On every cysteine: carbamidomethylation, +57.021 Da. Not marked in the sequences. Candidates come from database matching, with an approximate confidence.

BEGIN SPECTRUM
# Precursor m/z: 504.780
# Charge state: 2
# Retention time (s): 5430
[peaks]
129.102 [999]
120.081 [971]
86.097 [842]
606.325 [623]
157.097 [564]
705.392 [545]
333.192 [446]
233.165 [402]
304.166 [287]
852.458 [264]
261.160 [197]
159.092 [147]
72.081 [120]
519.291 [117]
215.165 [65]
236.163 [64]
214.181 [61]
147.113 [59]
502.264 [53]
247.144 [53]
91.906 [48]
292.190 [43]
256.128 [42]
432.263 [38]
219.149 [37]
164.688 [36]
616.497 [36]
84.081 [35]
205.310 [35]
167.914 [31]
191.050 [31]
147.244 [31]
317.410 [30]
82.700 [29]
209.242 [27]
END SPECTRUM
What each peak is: 147.113 is y1 +K, 333.192 is y2 +W, 432.263 is y3 +V, 519.291 is y4 +S, 606.325 is y5 +S, 705.392 is y6 +V, 852.458 is y7 +F, 157.097 is b1 +(carb)-L, 304.166 is b2 +F, 502.264 is y4-NH3, 129.102 is a1, 219.149 is int(FV-CO), 247.144 is int(FV), 72.081 is V immonium, 84.081 is K-NH3 immonium, 86.097 is L/I immonium, 120.081 is F immonium, 159.092 is W immonium
Proposed sequence: (carb)-LFVSSVWK (99%)
PTMs: carbamylation on the N-terminus
Chemical formula: C49H73N11O12
Cleavages seen: 7 of 7
Protein: Zinc finger protein 317 (ZNF317, Q96PQ6)
Protein's organism: Homo sapiens
Neutral mass: 1007.545 Da
Residues whose order the peaks leave open: none

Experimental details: The sample was prepared from Homo sapiens. Sample conditions: strain: U2OS; treatment: untreated; time: 0 h; extract: His10-SUMO-2 conjugate purification (denaturing). Cleavage enzyme: trypsin. How were the ions fragmented? By HCD.